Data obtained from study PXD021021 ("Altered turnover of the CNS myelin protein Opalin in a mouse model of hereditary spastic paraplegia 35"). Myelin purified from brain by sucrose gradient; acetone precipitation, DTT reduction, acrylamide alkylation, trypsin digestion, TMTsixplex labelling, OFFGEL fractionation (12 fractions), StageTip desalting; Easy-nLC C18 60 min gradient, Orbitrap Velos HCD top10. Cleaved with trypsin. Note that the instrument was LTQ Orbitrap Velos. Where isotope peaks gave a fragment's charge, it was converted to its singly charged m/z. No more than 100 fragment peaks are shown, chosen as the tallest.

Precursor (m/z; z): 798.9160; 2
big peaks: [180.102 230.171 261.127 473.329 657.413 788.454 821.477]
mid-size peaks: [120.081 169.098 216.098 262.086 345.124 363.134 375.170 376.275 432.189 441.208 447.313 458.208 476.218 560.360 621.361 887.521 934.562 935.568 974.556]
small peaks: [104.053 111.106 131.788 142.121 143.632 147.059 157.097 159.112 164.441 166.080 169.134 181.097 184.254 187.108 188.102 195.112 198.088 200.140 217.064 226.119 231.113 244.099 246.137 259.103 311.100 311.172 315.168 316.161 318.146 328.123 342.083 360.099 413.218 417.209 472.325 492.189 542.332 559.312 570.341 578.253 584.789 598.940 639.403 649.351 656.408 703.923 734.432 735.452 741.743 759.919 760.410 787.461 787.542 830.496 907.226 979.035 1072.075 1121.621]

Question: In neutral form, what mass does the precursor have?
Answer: Neutral mass = 2 × (m/z − 1.00728) = 1595.817 Da.

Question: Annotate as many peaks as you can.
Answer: 376.275 y1 +K(+229.16) | 473.329 y2 +P | 560.360 y3 +S | 657.413 y4 +P | 788.454 y5 +M | 887.521 y6 +V | 974.556 y7 +S | 1121.621 y8 +F | 261.127 b2 +IM(+15.99) | 375.170 b3 +N | 476.218 b4 +T | 639.403 y4-H2O | 311.172 b3-CH4SO | 458.208 b4-H2O | 159.112 SV-CO internal | 169.098 SV-H2O internal | 187.108 SV internal | 188.102 NT-CO internal | 198.088 NT-H2O internal | 216.098 NT internal | 262.086 M(+15.99)N internal | 318.146 SVM internal | 345.124 M(+15.99)NT-H2O internal | 363.134 M(+15.99)NT internal | 104.053 immonium M | 120.081 immonium F | 230.171 intact tag

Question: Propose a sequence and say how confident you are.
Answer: IM(+15.99)NTFSVMPSPK(+229.16) (almost certain)

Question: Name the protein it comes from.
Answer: Tubulin beta-6 chain (Tubb6, Q922F4), residues 163 to 174 (not unique: other genes encoding it, 2).

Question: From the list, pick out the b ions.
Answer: b2, b3 and b4.

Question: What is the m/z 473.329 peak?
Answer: It is y2 at m/z 473.329: the last 2 residues (PK), charge 1+.